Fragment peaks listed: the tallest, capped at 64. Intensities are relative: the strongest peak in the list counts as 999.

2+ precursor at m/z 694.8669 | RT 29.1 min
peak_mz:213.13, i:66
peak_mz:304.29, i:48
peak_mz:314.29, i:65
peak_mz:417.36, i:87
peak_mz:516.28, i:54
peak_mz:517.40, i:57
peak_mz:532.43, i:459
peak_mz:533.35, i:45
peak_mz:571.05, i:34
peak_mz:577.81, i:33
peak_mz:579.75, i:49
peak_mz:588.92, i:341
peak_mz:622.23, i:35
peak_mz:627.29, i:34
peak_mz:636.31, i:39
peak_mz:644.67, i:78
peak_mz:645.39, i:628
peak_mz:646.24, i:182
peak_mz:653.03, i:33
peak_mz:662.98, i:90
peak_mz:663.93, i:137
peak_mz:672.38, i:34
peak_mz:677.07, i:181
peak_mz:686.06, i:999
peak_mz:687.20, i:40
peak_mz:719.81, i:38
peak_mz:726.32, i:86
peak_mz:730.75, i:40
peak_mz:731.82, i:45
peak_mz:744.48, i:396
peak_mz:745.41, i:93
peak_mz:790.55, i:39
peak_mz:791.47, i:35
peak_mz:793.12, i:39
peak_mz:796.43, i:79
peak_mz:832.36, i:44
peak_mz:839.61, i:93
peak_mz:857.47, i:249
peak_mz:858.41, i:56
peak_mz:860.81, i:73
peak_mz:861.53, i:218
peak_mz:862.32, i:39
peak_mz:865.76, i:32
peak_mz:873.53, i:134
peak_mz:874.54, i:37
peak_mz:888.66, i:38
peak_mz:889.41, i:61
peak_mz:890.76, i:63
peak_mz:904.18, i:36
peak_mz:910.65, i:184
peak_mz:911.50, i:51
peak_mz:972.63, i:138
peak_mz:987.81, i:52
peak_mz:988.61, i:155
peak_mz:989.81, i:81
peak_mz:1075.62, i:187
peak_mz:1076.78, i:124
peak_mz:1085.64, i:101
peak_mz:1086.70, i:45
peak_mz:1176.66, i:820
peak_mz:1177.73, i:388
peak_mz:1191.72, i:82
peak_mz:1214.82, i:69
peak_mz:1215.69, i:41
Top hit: VITSDEVLDLER (very strong)
Mods: none; Formula: C59H101N15O23; Theoretical neutral mass: 1387.7195 Da; Intensity explained: 70%; Species: Eubacterium limosum; Observed mass: 1387.719 Da; Order not shown by the fragments: V1-I2, V7-L8
Annotated peaks: y2 = 304.29; y3 = 417.36; y4 = 532.43; y6 = 744.48; y7 = 873.53; y8 = 988.61; y9 = 1075.62; y10 = 1176.66; y10++ = 588.92; b2 = 213.13; b3 = 314.29; b5 = 516.28; b8 = 857.47; b9 = 972.63; b10 = 1085.64; b11 = 1214.82; b8-H2O = 839.61; y5 or b6 = 645.39; prec-H2O++ = 686.06; y4 isotope = 533.35; y6 isotope = 745.41; b8 isotope = 858.41; y7 isotope = 874.54; y9 isotope = 1076.78; b10 isotope = 1086.70; y10 isotope = 1177.73; b11 isotope = 1215.69

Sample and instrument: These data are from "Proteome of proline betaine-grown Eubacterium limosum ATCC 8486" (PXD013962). Sampled organism(s): Eubacterium limosum. The sample: strain: ATCC 8486; material: cells; medium: defined medium with 50 mM proline betaine; treatment: growth substrate proline betaine. Protease: trypsin. Instrument for these spectra: Orbitrap Fusion. Expect fragment mass errors of up to 0.5 m/z.